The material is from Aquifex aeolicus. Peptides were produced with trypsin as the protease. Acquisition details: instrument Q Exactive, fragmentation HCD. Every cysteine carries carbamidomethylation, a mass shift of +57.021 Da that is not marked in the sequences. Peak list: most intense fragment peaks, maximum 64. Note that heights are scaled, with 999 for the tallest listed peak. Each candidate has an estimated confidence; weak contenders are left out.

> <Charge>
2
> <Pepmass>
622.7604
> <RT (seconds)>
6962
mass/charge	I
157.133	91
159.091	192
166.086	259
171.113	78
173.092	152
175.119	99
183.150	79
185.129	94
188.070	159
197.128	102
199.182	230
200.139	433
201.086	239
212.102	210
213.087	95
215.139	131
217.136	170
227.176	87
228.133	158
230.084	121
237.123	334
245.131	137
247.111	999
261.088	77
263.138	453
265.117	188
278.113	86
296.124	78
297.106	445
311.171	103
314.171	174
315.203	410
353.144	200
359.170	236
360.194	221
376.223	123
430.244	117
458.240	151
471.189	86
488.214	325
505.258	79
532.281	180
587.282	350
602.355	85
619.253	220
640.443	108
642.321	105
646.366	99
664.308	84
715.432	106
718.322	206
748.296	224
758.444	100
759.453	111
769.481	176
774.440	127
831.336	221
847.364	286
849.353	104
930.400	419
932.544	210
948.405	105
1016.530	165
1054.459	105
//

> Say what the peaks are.
297.106: y2 +YD; 197.128: b2 +VP; 311.171: b3 +N; 458.240: b4 +F; 587.282: b5 +E; 718.322: b6 +M; 847.364: b7 +E; 948.405: b8 +T; 930.400: b8-H2O; 430.244: a4

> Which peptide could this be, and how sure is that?
VPNFEMETYD
Confidence in the match: 0.99

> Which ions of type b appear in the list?
b2, b3, b4, b5, b6, b7 and b8.

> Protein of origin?
Alkyl hydroperoxide reductase C (ahpC1, O66779), residues 22 to 31.

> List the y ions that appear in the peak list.
y2.